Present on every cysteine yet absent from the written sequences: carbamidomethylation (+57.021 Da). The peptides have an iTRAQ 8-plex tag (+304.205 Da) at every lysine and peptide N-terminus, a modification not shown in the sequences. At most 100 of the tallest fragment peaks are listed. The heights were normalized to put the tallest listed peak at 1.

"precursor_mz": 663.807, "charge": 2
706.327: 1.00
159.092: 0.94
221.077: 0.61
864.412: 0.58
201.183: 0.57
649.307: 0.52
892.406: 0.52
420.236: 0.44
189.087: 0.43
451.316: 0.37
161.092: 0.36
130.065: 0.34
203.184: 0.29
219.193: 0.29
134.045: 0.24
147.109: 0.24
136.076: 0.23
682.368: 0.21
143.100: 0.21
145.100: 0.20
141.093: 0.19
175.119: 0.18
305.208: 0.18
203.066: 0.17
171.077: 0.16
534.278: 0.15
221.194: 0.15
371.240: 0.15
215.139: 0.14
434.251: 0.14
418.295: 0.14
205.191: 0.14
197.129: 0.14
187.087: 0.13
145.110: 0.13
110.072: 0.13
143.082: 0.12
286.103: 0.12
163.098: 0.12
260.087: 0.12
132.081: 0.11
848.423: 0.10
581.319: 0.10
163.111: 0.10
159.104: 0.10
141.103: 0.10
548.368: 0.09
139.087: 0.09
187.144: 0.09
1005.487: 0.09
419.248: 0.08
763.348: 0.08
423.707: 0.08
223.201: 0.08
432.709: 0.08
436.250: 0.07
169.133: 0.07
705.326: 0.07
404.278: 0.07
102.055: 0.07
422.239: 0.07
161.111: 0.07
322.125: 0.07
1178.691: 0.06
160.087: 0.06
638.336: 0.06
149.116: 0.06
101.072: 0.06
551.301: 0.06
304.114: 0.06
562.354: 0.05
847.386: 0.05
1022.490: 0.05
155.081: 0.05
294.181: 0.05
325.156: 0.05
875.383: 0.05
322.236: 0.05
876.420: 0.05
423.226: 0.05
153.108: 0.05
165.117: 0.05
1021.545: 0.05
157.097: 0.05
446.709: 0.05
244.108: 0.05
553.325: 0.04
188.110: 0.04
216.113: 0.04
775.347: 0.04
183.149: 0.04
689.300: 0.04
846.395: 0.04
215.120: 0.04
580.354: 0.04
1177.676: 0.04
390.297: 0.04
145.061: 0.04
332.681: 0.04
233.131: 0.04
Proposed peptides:
#1 DNDGWLTSD	99%
Elemental formula: C49[13C]7H83N14[15N]O22
Calculated mass: 1325.6042 Da
Cleavages seen: 8 of 8
Protein match: Fibrinogen beta chain (FGB, P02675)
Protein positions: 411-419
Precursor neutral mass: 1325.599 Da
Cleavage: one end was not made by the enzyme
Fragment ions: y1 at 134.045 | y2 at 221.077 | y3 at 322.125 | b1 at 420.236 | b2 at 534.278 | b3 at 649.307 | b4 at 706.327 | b5 at 892.406 | b6 at 1005.487 | y2-H2O at 203.066 | y3-H2O at 304.114 | b4-NH3 at 689.300 | b5-NH3 at 875.383 | a5 at 864.412 | imm(W) at 159.092

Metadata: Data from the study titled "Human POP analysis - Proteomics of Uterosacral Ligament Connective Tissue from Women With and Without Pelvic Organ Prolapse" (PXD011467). The biological source of the sample is Homo sapiens. Proteins were proteolysed with trypsin. Source instrument: Q Exactive.